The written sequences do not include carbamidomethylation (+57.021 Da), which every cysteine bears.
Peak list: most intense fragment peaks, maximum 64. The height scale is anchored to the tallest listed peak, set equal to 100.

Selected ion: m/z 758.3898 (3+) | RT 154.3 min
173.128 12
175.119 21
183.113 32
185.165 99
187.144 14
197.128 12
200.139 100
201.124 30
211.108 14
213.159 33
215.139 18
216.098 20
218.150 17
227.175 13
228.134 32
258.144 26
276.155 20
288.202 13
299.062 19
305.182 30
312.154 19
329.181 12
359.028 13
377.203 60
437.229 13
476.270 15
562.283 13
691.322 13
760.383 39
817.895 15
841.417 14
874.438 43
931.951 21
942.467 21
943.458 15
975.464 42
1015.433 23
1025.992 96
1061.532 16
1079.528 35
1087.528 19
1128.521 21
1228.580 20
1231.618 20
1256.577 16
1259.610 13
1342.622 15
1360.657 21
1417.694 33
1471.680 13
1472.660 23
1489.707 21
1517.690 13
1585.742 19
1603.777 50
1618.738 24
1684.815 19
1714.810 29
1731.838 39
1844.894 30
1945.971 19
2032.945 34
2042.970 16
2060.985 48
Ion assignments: a2 185.165 | b2 213.159 | y2-H2O 258.144 | y2 276.155 | y3 377.203 | y4 476.270 | y14 1603.777 | b15 1684.815 | y15-NH3 1714.810 | y15 1731.838 | y17 1945.971 | y18-H2O 2042.970 | y18 2060.985
Best candidate: LVN[Deamidated]TLQADADRLEDELVTEK
How sure: likely, 70%
Other candidates: LVNTLQADADRLEDELVTEK at M+1, long shot, 25%
Neutral mass: 2272.148 Da

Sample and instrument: Biological source: Schistosoma mansoni. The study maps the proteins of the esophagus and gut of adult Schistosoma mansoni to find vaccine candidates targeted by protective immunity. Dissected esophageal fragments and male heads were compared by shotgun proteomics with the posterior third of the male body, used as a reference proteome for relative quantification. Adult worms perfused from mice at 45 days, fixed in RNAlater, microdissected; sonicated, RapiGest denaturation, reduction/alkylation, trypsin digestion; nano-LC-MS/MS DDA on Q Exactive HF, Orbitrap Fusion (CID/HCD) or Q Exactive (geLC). Sample conditions: material: male posterior third (back end); time: adult, 45 days after mouse infection; sex: male. The digesting enzyme was trypsin.